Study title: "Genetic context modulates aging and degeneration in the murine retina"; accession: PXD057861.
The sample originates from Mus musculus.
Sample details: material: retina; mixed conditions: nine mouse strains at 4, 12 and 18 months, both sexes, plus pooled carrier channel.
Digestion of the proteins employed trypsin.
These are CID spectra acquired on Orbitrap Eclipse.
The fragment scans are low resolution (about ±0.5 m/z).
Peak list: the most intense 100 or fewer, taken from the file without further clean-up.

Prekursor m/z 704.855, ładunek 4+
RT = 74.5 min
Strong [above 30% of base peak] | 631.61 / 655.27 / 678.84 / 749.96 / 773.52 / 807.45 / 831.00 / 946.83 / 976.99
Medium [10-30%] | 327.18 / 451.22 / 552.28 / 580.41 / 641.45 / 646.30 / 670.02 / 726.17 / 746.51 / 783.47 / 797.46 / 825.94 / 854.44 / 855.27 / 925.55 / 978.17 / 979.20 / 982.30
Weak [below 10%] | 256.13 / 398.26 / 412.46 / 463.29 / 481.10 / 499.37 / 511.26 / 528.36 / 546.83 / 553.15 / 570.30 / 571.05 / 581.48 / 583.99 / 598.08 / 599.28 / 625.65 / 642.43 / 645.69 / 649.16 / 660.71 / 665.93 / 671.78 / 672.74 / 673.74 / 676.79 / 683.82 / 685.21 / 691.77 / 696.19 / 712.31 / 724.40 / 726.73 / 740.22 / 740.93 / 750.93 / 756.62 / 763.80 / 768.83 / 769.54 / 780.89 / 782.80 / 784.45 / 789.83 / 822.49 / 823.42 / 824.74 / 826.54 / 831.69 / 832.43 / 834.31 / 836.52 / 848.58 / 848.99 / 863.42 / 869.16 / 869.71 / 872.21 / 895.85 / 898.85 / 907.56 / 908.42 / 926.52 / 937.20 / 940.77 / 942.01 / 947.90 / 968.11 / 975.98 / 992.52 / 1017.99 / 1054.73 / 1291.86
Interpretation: [Acetyl]-AAAAATAAAAAAPSGGGGGGEEERLEEK[TMTpro] - 99%
PTMs: acetylation on the N-terminus and a TMTpro tag on K28; Calculated mass: 2815.3909 Da; Bonds covered: 14 of 27; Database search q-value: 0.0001; Measured neutral mass: 2815.391 Da
Interpreted peaks: 451.22 is y(1); 580.41 is y(2); 822.49 is y(4); 797.46 is y(12)(2+); 825.94 is y(13)(2+); 946.83 is y(16)(2+); 631.61 is y(16)(3+); 982.30 is y(17)(2+); 655.27 is y(17)(3+); 678.84 is y(18)(3+); 749.96 is y(21)(3+); 773.52 is y(22)(3+); 807.45 is y(23)(3+); 831.00 is y(24)(3+); 256.13 is b(3); 327.18 is b(4); 398.26 is b(5); 499.37 is b(6); 570.30 is b(7); 712.31 is b(9); 783.47 is b(10); 925.55 is b(12); 552.28 is b(7)-H2O; 726.17 is y(20)(3+) or b(20)(2+); 854.44 is b(11) or y(14)(2+); 784.45 is b(10) M+1; 926.52 is b(12) M+1